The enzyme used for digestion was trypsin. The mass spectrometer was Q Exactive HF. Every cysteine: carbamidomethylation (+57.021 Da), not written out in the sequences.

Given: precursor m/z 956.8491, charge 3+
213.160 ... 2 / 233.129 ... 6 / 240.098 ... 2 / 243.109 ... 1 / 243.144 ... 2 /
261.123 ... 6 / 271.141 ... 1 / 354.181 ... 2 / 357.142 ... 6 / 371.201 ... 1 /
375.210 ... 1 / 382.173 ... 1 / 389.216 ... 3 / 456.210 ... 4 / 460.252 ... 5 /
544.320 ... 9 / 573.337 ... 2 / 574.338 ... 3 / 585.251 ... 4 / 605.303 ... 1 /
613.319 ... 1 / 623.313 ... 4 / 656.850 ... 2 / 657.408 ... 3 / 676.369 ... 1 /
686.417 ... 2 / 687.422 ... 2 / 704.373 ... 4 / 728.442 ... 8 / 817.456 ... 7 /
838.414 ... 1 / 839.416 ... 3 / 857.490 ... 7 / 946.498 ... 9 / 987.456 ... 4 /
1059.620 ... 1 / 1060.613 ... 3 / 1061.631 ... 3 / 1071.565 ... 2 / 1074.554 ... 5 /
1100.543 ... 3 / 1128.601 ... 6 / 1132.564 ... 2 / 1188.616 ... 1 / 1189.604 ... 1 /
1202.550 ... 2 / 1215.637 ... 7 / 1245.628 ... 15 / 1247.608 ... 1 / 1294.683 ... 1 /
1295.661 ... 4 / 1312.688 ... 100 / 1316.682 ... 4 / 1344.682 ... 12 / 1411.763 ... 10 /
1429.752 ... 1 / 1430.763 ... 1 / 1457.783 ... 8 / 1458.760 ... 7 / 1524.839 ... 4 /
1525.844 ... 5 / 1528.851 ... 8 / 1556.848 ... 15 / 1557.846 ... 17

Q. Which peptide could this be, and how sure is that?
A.
1. YGIRDVLEQGGGVLVPSGDVEALGQAIR, very high

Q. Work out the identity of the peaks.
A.
y5	544.32
y6	657.41
y7	728.44
y8	857.49
y10	1071.57
y11	1128.60
y12	1215.64
y13	1312.69
y13²⁺	656.85
y14	1411.76
y15	1524.84
b5	605.30
b6	704.37
b7	817.46
b8	946.50
b9	1074.55
b11	1188.62
b12	1245.63
b12²⁺	623.31
b13	1344.68
b14	1457.78
b15	1556.85
y13-H2O	1294.68
y13-NH3	1295.66
a15	1528.85
internal-VL	213.16
internal-QGG	243.11
internal-GGGV	271.14
internal-PSGD	357.14
internal-RDV	371.20
internal-PSGDV	456.21
internal-PSGDVE	585.25
y15 13C	1525.84
b15 13C	1557.85

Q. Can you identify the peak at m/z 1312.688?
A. m/z 1312.688 = y13; the last 13 residues (PSGDVEALGQAIR), charge 1+.

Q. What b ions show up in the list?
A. b5, b6, b7, b8, b9, b11, b12, b13, b14 and b15.

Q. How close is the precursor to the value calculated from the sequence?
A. Calculation gives m/z 956.8453, hence an error of +4.0 ppm.